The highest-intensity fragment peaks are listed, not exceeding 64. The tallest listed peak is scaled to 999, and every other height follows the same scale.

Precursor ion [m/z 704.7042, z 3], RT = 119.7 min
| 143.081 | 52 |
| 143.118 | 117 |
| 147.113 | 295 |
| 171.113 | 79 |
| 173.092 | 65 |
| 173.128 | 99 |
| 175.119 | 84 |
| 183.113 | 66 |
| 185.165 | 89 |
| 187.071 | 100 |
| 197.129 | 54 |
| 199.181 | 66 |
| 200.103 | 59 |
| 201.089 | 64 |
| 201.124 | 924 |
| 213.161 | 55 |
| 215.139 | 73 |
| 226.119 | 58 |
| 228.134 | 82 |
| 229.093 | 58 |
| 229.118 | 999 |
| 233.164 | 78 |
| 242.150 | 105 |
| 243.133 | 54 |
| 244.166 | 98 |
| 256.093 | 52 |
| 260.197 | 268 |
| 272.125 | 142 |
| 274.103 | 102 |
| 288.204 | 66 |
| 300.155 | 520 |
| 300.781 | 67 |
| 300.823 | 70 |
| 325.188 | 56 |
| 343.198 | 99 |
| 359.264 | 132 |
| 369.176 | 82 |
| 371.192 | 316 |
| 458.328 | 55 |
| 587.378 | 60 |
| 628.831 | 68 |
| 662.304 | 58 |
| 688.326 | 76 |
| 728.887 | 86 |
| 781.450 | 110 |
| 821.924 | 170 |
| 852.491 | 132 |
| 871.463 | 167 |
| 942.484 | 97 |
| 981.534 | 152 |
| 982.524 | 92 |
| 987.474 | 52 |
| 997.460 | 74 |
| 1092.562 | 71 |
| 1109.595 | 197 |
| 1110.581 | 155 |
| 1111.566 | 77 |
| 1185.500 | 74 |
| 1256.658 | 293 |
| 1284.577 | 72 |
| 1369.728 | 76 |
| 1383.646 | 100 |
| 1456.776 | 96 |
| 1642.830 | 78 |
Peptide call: VEAAVGESLFQEAH[+57.0215]EVVLK
Reliability: fairly high, 90%
Elemental formula: C94H150N24O31; Calculated monoisotopic mass: 2111.0899 Da; Backbone bonds with an ion: 16 of 18; Organism: Rattus norvegicus; Observed mass: 2111.091 Da; Residues whose order the peaks leave open: V1-E2, G6-E7
Matched peaks:
- 143.08: internal-AA
- 143.12: internal-AV-CO
- 147.11: y1
- 171.11: internal-AV
- 185.17: internal-VL-CO
- 187.07: internal-GE
- 201.12: a2
- 213.16: internal-VL
- 228.13: internal-AVG
- 229.12: b2
- 242.15: internal-AAV
- 256.09: internal-GES-H2O
- 260.20: y2
- 272.13: internal-EAA
- 274.10: internal-GES
- 300.16: b3
- 343.20: a4
- 359.26: y3
- 371.19: b4
- 458.33: y4
- 587.38: y5
- 628.83: y10^2+
- 728.89: y12^2+
- 781.45: y6
- 821.92: y14^2+
- 852.49: y7
- 871.46: y15^2+
- 942.48: y17^2+
- 981.53: y8
- 1092.56: y9-NH3
- 1109.60: y9
- 1256.66: y10
- 1369.73: y11
- 1456.78: y12
- 1642.83: y14

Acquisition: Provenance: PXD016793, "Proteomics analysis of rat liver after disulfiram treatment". organism=Rattus norvegicus. The study asks how long-term dietary disulfiram changes the liver proteome in relation to its anti-obesity effects. Male Sprague-Dawley rats were fed standard diet alone or supplemented with a low or high dose of disulfiram for 12 weeks (8 per group). Livers were analysed by label-free proteomics. Sample details: strain: Sprague-Dawley; material: liver; treatment: disulfiram; dose: 100 mg/kg body weight; medium: standard diet; time: 12 weeks. Digested with trypsin. Instrument and fragmentation method: Q Exactive, HCD.